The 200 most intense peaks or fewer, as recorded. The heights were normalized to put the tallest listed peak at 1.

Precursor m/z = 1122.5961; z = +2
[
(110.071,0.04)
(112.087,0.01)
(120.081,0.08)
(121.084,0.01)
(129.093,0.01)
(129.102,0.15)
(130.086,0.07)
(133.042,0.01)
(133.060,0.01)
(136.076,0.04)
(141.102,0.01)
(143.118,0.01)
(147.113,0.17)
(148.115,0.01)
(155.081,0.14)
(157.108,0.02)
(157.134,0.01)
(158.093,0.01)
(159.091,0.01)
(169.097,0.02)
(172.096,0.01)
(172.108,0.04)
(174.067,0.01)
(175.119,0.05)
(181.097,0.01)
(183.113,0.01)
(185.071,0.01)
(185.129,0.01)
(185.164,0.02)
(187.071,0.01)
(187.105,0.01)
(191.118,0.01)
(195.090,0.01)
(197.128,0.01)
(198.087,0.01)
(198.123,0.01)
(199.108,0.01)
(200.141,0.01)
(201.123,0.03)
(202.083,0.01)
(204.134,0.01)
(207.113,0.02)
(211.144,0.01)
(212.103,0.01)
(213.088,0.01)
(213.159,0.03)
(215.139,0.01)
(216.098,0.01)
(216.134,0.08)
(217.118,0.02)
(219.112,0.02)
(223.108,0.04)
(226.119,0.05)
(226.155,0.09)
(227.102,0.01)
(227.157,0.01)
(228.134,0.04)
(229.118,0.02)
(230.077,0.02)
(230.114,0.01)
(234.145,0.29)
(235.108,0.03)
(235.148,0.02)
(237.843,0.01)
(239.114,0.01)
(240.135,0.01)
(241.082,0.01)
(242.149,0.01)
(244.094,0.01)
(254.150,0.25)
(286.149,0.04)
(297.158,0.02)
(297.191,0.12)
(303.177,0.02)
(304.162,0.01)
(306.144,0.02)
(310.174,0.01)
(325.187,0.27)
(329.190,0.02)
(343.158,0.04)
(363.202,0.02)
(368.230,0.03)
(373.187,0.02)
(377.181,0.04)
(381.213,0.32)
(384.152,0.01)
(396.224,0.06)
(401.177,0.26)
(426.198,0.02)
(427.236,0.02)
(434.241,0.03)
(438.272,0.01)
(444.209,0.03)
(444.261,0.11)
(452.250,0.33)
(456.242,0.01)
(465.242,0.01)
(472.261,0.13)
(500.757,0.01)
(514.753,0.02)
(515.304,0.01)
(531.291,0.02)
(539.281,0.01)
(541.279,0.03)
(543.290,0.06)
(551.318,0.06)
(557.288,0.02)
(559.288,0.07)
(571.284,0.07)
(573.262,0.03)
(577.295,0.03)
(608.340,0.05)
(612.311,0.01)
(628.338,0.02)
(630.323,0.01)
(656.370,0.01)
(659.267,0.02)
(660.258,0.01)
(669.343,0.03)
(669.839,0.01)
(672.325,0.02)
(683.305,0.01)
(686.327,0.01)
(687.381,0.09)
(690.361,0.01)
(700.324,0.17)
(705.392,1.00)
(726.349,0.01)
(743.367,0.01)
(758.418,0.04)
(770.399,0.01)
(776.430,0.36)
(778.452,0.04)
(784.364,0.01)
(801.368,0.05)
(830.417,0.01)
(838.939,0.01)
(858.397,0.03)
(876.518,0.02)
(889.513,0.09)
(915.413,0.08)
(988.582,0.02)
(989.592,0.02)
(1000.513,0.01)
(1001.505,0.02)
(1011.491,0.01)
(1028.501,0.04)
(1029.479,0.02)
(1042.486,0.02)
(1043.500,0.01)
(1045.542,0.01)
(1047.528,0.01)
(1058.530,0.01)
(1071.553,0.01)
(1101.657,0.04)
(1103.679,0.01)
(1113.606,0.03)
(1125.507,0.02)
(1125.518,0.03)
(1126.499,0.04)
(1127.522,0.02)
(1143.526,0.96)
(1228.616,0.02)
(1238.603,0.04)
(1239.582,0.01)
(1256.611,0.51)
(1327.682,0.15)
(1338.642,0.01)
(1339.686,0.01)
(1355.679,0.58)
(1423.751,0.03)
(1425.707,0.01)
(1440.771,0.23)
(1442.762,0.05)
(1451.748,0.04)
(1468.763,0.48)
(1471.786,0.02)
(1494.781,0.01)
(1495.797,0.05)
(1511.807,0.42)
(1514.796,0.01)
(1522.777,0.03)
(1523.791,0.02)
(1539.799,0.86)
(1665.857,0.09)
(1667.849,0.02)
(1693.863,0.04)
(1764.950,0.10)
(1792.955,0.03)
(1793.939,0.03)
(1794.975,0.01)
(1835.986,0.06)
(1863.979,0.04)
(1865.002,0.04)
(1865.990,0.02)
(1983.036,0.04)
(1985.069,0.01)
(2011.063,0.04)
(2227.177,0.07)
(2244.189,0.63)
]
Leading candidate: REDAVETGGLDLVIAPGVAFSK - very high
Modified residues: none; Mass error: -0.9 ppm; Intensity explained: 82%; Bond coverage: 19 of 21; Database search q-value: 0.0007; Measured neutral mass: 2243.178 Da; Order not shown by the fragments: R1-E2, A4-V5
What each peak is: 112.09 Imm-R-NH3, 120.08 Imm-F, 121.08 Imm-F M+1, 129.10 y1-H2O, 130.09 y1-NH3, 141.10 int AP-CO, 147.11 y1, 148.12 y1 M+1, 155.08 int PG, 157.13 int IA-CO, 169.10 int AP, 185.13 int IA, 185.16 int LV-CO, 187.07 int DA, 191.12 int AF-CO, 198.09 int TGG-H2O, 201.12 int VE-CO, 207.11 int FS-CO, 213.16 int LV, 216.10 int TGG, 216.13 y2-H2O, 217.12 y2-NH3, 219.11 int AF, 226.12 int APG, 228.13 int GGL, 229.12 int VE, 234.15 y2, 235.11 int FS, 235.15 y2 M+1, 254.15 int PGV, 286.15 b2, 306.14 int AFS, 325.19 int APGV, 343.16 int GGLD, 363.20 y3-H2O, 381.21 y3, 384.15 b3-NH3, 401.18 b3, 434.24 y4-H2O, 452.25 y4, 543.29 a5, 551.32 y5, 559.29 int PGVAFS, 571.28 b5, 608.34 y6, 669.34 b13-H2O^2, 669.84 b13-H2O^2 M+1, 683.31 b6-NH3, 687.38 y7-H2O, 700.32 b6, 705.39 y7, 758.42 y8-H2O, 770.40 b15^2, 776.43 y8, 801.37 b7, 858.40 b8, 889.51 y9, 915.41 b9, 988.58 y10, 989.59 y10 M+1, 1028.50 b10, 1101.66 y11, 1125.52 b11-H2O, 1126.50 b11-NH3, 1143.53 b11, 1228.62 a12, 1238.60 b12-H2O, 1239.58 b12-NH3, 1256.61 b12, 1327.68 a13, 1338.64 b13-NH3, 1355.68 b13, 1440.77 a14, 1451.75 b14-NH3, 1468.76 b14, 1511.81 a15, 1522.78 b15-NH3, 1523.79 b15-NH3 M+1, 1539.80 b15, 1693.86 b17, 1764.95 a18, 1792.96 b18, 1835.99 a19, 1863.98 b19, 2011.06 b20, 2244.19 parent

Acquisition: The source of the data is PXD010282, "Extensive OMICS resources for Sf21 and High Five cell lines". The study's record names Spodoptera frugiperda and Trichoplusia ni. Recorded for this sample: strain: Sf21; material: cells; extract: tryptic peptides, high pH reversed-phase prefractionated; method: MaxQuant Andromeda peak list, HCD FTMS. Peptides were produced with trypsin as the protease. Charge deconvolution was applied to those fragments whose charge was readable.